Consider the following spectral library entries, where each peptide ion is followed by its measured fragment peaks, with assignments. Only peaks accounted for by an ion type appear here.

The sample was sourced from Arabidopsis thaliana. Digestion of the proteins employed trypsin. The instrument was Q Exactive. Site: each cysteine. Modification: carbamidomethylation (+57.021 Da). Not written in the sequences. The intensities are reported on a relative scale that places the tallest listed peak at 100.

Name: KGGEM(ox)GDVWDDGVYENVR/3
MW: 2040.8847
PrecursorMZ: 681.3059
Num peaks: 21
136.077 53 Imm-Y
159.092 100 Imm-W
173.057 8 internal GD
175.121 33 y1+
231.063 16 internal DD
274.190 13 y2+
388.233 35 y3+
517.276 59 y4+
627.275 9 b7-CH4SO+
632.257 9 b12++
663.312 8 y5-NH3+
691.269 40 b7+
726.345 26 b8-CH4SO+
762.351 17 y13++
779.412 29 y6+
790.344 91 b8+
836.431 55 y7+
951.460 49 y8+
976.419 15 b9+
1066.486 41 y9+
1263.486 23 b12+
Est. probability: 99%

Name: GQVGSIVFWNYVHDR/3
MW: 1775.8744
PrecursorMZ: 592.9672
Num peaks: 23
120.082 43 Imm-F
136.076 18 Imm-Y
157.097 5 internal VG
159.092 22 Imm-W
169.062 52 b2-NH3+
175.120 33 y1+
186.088 100 b2+
240.135 37 internal GSI-H2O
244.130 7 internal VGS
250.118 8 internal NY-CO
258.147 19 internal GSI
278.114 5 internal NY
290.147 7 y2+
357.214 18 internal VGSI
427.205 20 y3+
526.272 16 y4+
689.337 24 y5+
786.354 7 y6-NH3+
803.388 40 y6+
989.462 66 y7+
1119.499 5 y8-NH3+
1136.530 70 y8+
1235.606 31 y9+
Est. probability: 99%